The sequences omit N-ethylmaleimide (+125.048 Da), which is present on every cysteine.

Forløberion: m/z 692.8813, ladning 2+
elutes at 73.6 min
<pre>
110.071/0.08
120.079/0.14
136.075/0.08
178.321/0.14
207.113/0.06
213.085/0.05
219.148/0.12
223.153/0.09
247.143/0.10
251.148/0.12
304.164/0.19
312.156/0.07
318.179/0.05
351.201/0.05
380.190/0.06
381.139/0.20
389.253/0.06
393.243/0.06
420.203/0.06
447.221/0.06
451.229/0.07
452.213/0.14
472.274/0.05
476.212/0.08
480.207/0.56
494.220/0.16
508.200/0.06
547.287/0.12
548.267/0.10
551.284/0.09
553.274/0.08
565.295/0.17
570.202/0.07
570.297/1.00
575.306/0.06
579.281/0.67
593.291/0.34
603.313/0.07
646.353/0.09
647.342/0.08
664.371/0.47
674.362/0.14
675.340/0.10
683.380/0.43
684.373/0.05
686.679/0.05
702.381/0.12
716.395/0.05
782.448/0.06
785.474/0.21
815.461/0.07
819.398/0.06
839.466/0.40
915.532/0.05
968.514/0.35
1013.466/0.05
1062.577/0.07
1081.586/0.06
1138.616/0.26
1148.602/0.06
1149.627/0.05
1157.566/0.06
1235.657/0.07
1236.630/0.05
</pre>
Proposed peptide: VFGLEGVLPPNRS
How sure: 0.99
Share of listed intensity explained: 39%
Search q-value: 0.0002
Observed mass: 1383.748 Da
Peak assignments: 570.297 -> y5; 683.380 -> y6; 782.448 -> y7; 839.466 -> y8; 968.514 -> y9; 1081.586 -> y10; 1138.616 -> y11; 247.143 -> b2; 304.164 -> b3; 603.313 -> b6; 702.381 -> b7; 815.461 -> b8; 553.274 -> y5-NH3; 219.148 -> a2; 684.373 -> p-NH3++; 318.179 -> int(FGL); 447.221 -> int(FGLE); 120.079 -> imm F

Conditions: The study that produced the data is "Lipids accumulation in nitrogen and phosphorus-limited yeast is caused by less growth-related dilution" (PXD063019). Organisms in this study: Yarrowia lipolytica and Rhodotorula toruloides. Conditions of this sample: strain: IFO0880; material: cells; method: label-free data-dependent acquisition, Orbitrap Fusion Lumos. Digested with trypsin. Fragmentation by HCD.